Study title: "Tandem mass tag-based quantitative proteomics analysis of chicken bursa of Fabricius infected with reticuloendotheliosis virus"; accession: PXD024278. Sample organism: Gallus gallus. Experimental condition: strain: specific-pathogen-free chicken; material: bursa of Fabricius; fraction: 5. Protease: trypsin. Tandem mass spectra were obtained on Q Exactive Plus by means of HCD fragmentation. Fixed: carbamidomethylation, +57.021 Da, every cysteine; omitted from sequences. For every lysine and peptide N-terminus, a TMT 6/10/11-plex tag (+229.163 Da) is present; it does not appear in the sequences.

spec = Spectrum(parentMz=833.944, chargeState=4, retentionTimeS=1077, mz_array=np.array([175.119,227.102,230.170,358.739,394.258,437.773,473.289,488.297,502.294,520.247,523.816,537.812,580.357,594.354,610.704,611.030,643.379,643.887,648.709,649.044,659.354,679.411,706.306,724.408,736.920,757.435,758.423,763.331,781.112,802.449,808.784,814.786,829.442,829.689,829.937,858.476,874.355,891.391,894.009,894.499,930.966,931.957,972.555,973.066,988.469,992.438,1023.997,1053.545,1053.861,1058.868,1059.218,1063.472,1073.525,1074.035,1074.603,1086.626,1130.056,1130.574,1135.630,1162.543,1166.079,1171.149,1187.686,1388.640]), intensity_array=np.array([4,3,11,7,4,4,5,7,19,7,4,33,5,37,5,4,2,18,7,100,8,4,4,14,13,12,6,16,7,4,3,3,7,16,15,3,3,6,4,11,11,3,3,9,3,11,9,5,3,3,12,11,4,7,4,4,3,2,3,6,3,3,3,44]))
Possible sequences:
- KEASEALVADKDPEVATQGGENSSGR - 0.99
Mods: only the fixed ones
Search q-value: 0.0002
Protein: Integral membrane protein 2 (ITM2A, F1P4X6)
Organism: Gallus gallus
Order not shown by the fragments: K1-E2, P13-E14, G20-E21, N22-G25
Fragment assignments: 175.119 is y1, 227.102 is PE internal, 230.170 is intact tag, 358.739 is b2^2, 394.258 is b3^2, 437.773 is b4^2, 473.289 is DK internal, 502.294 is b5^2, 520.247 is y5, 537.812 is b6^2, 594.354 is b7^2, 610.704 is b11^3, 643.887 is b8^2, 649.044 is b12^3, 659.354 is ADKD internal, 679.411 is b9^2, 706.306 is y7, 724.408 is b14^3, 736.920 is b10^2, 757.435 is b15^3, 763.331 is y8, 781.112 is b16^3, 814.786 is b17^3, 829.442 is p-18^4, 829.689 is p-17^4, 829.937 is p-17^4 isotope, 874.355 is y9-17, 891.391 is y9, 930.966 is y16^2, 973.066 is b12^2, 988.469 is y17^2, 992.438 is y10, 1023.997 is y18^2, 1053.545 is b25^3, 1063.472 is y11, 1073.525 is y19^2, 1074.035 is y19^2 isotope, 1135.630 is b15^2, 1162.543 is y12, 1171.149 is b16^2, 1187.686 is b7, 1388.640 is y14